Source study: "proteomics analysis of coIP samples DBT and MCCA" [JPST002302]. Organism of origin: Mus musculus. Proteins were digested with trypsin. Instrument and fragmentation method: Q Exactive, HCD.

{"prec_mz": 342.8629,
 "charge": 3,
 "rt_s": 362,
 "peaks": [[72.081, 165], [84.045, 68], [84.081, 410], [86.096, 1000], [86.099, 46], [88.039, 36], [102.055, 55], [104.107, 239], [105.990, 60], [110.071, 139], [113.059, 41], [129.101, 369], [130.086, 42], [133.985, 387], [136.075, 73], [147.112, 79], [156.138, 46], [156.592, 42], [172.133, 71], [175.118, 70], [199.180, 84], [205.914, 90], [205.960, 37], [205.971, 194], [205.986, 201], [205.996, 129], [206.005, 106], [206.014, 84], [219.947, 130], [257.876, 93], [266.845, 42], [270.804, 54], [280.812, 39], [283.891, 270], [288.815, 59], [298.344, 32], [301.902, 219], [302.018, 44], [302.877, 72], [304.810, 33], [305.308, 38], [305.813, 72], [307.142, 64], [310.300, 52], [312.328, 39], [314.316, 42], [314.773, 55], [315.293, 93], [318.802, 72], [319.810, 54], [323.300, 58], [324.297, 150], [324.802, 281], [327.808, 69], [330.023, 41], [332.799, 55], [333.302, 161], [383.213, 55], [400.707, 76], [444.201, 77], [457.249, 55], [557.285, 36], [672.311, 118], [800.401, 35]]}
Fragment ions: 147.11 (y1 +K) | 307.14 (y2 +C[Carbamidomethyl]) | 444.20 (y3 +H) | 557.29 (y4 +I) | 672.31 (y5 +D) | 800.40 (y6 +K) | 400.71 (y6 2+) | 457.25 (y7 2+ +I) | 129.10 (y1-H2O) | 130.09 (y1-NH3) | 199.18 (a2) | 84.08 (imm(K-NH3)) | 86.10 (imm(L/I)) | 88.04 (imm(D)) | 110.07 (imm(H))
Plausible peptides:
#1 IIKDIHC[Carbamidomethyl]K	99%
Error: -2.3 ppm; Cleavages seen: 7 of 7; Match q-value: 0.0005; Source protein: Caveolin-3 (Cav3, P51637); Neutral mass: 1025.567 Da; Residues the ladder does not order: none